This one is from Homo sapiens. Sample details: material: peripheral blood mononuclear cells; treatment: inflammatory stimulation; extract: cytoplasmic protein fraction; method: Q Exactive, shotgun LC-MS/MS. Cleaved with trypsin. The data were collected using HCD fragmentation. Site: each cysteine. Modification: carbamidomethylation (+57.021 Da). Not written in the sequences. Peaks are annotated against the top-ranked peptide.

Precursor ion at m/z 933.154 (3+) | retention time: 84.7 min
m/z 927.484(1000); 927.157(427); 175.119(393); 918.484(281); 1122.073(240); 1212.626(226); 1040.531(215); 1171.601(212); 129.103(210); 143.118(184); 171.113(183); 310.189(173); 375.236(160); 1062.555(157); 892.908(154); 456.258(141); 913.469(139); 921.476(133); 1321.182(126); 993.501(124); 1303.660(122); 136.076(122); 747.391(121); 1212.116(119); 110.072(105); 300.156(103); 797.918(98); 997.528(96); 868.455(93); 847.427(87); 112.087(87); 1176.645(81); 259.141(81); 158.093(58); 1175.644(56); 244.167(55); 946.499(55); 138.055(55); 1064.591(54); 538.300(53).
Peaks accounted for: 175.119 (y1), 375.236 (y3), 847.427 (y7), 1062.555 (y9), 1175.644 (y10), 946.499 (y17²⁺), 1040.531 (y19²⁺), 1122.073 (y20²⁺), 1171.601 (y21²⁺), 300.156 (b3), 456.258 (b4), 993.501 (b9), 747.391 (b14²⁺), 868.455 (b16²⁺), 1212.116 (b22²⁺), 158.093 (y1-NH3), 259.141 (y2-NH3), 538.300 (b5-NH3), 1303.660 (b24-NH3²⁺), 927.157 (p-H2O³⁺), 927.484 (p-NH3³⁺), 143.118 (int(GL-CO)), 171.113 (int(GL)), 112.087 (imm. R-NH3), 136.076 (imm. Y), 1176.645 (y10+i), 1212.626 (b22²⁺+i)
Suggested sequence: (ac)-SGLRVYSTSVTGSREIKSQQSEVTR
Probability correct: 99%
Mods: acetylation on the N-terminus; Molecular formula: C116H197N37O43; Share of listed intensity explained: 74%; Bond coverage: 12 of 24; Protein match: SH3 domain-binding glutamic acid-rich-like protein 3 (SH3BGRL3, Q9H299); Protein's organism: Homo sapiens; Order not shown by the fragments: S1-L3, S7-T8, V10-R14, K17-S18, Q19-E22, V23-T24